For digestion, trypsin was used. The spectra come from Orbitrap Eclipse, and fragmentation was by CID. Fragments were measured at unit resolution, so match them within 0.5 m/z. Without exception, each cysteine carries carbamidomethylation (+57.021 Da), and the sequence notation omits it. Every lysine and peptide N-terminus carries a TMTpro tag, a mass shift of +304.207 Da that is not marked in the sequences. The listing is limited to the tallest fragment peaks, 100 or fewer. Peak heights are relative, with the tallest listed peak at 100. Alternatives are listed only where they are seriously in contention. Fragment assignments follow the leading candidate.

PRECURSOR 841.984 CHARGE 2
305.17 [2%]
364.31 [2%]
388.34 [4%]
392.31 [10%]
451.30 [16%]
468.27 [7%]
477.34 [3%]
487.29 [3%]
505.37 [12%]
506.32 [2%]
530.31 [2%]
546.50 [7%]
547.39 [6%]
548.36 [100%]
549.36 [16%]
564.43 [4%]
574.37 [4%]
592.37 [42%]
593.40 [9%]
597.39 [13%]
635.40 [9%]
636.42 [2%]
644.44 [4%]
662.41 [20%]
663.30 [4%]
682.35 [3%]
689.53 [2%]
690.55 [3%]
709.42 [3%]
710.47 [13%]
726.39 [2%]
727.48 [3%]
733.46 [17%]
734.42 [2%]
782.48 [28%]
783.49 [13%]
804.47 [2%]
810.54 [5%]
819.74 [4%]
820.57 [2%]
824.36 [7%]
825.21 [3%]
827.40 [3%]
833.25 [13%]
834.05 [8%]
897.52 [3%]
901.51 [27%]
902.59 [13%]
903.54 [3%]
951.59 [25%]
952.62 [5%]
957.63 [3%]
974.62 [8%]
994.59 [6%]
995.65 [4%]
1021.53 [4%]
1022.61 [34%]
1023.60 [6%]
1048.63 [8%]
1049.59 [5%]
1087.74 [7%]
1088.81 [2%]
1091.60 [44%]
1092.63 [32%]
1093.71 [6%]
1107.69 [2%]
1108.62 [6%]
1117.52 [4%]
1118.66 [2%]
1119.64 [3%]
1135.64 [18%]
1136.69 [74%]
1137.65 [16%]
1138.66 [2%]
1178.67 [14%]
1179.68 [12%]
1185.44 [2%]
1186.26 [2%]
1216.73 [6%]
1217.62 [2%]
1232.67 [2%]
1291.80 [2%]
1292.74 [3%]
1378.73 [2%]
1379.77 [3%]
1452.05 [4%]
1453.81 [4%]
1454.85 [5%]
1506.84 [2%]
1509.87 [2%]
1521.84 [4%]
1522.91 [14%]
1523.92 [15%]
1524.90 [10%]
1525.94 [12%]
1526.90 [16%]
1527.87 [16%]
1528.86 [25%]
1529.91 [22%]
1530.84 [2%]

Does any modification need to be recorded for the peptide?
No, there is none to report.

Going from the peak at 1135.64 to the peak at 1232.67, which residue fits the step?
Spacing 97.03 -> proline (P), residue mass 97.05.

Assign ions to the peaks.
y1 at 451.30, y2 at 548.36, y3 at 635.40, y4 at 782.48, y5 at 897.52, y6 at 994.59, y7 at 1091.60, y8 at 1178.67, y9 at 1291.80, b1 at 392.31, b2 at 505.37, b3 at 592.37, b4 at 689.53, b6 at 901.51, b7 at 1048.63, b8 at 1135.64, b9 at 1232.67, y2-H2O at 530.31, b2-H2O at 487.29, b3-H2O at 574.37, b8-H2O at 1117.52, a1 at 364.31, a2 at 477.34, a3 at 564.43, precursor-H2O(2+) at 833.25, b2 M+1 at 506.32, y2 M+1 at 549.36, b3 M+1 at 593.40, y3 M+1 at 636.42, y4 M+1 at 783.49, b6 M+1 at 902.59, y6 M+1 at 995.65, b7 M+1 at 1049.59, y7 M+1 at 1092.63, b8-H2O M+1 at 1118.66, y8 M+1 at 1179.68

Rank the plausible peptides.
SISPPDFSPK, 99%

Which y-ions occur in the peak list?
y1, y2, y3, y4, y5, y6, y7, y8 and y9.

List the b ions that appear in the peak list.
b1, b2, b3, b4, b6, b7, b8 and b9.